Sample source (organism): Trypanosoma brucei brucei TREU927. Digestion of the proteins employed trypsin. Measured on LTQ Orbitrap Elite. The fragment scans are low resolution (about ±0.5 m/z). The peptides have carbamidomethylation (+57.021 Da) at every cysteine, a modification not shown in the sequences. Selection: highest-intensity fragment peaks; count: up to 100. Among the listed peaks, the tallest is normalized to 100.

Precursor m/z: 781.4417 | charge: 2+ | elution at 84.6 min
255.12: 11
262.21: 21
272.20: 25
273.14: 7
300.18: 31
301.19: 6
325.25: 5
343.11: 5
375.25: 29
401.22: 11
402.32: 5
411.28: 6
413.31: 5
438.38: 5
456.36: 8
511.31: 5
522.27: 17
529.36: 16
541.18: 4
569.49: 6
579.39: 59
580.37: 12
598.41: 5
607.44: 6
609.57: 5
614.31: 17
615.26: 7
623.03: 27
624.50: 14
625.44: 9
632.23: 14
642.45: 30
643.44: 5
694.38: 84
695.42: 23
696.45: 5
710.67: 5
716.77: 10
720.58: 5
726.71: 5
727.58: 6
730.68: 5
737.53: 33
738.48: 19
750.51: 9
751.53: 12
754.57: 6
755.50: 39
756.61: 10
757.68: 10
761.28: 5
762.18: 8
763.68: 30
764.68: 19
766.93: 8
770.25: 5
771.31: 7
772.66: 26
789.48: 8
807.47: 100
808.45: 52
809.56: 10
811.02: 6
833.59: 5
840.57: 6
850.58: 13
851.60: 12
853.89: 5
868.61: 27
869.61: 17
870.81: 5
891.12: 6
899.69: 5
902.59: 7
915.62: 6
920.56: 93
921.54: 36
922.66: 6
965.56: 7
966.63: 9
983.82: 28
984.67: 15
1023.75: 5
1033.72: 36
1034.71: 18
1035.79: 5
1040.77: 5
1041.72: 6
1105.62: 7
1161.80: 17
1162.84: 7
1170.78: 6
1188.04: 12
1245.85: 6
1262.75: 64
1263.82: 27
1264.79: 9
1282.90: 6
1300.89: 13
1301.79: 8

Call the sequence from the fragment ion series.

The precursor, m/z 781.4417 with charge state 2+, has neutral mass 1560.869 Da.

Reading from the C-terminal end, the y series starts at water plus a proton (19.018):
y2 262.21: +243.19 = a gap that may be D + K/Q, or E + N, or G + W, or R + S (this step gives no order)
y3 375.25: +113.04 = L/I
y4 522.27: +147.02 = F
y5 579.39: +57.12 = G
y6 694.38: +114.99 = D
y7 807.47: +113.09 = L/I
y8 920.56: +113.09 = L/I
y9 1033.72: +113.16 = L/I
y10 1161.80: +128.08 = K/Q
y11 1262.75: +100.95 = T
Taking the last y ion from MH+ leaves 299.13 = a gap that may be L/I + W (this step gives no order)

b series, read from the N-terminus, beginning at a proton (1.007):
b2 300.18: +299.17 = a gap that may be L/I + W (this step gives no order)
b3 401.22: +101.04 = T
b4 529.36: +128.14 = K/Q
b5 642.45: +113.09 = L/I
b6 755.50: +113.05 = L/I
b7 868.61: +113.11 = L/I
b9 1040.77: +172.16 = a gap that may be A + T, or D + G (this step gives no order)
b11 1300.89: +260.12 = a gap that may be E + M, or F + L/I, or L/I + M(+15.99), or P + Y (this step gives no order)
From the last b ion up to MH+ less water: 242.98 = a gap that may be D + K/Q, or E + N, or G + W, or R + S (this step gives no order)

Reading, N- to C-terminus: [299.17 Da]T(K/Q)LLLDGFL[243.19 Da] (unresolved stretches are given as masses). Read L as L or I.

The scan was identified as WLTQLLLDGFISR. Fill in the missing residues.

- WL: calculated 299.163, observed 299.17
- SR: calculated 243.133, observed 243.19
Total: 1560.866 Da calculated, 1560.869 Da from the precursor.

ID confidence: 99%
What each peak is:
* 807.47 = y7
* 920.56 = y8
* 694.38 = y6
* 1262.75 = y11
* 579.39 = y5
* 808.45 = y7 13C
* 755.50 = b6
* 1033.72 = y9
* 921.54 = y8 13C
* 737.53 = b6-18
* 300.18 = b2
* 642.45 = b5
* 375.25 = y3
* 1263.82 = y11 13C
* 623.03 = y11-18^2+
* 868.61 = b7
* 772.66 = precursor-18^2+
* 272.20 = a2
* 695.42 = y6 13C
* 262.21 = y2
* 1034.71 = y9 13C
* 1161.80 = y10
* 522.27 = y4
* 869.61 = b7 13C
* 529.36 = b4
* 624.50 = b5-18
* 1300.89 = b11
* 850.58 = b7-18
* 580.37 = y5 13C
* 401.22 = b3
* 756.61 = b6 13C
* 966.63 = b8-17
* 789.48 = y7-18
* 1301.79 = b11 13C
* 965.56 = b8-18
* 1162.84 = y10 13C
* 902.59 = y8-18
* 840.57 = a7
* 511.31 = b4-18
* 643.44 = b5 13C
* 1040.77 = b9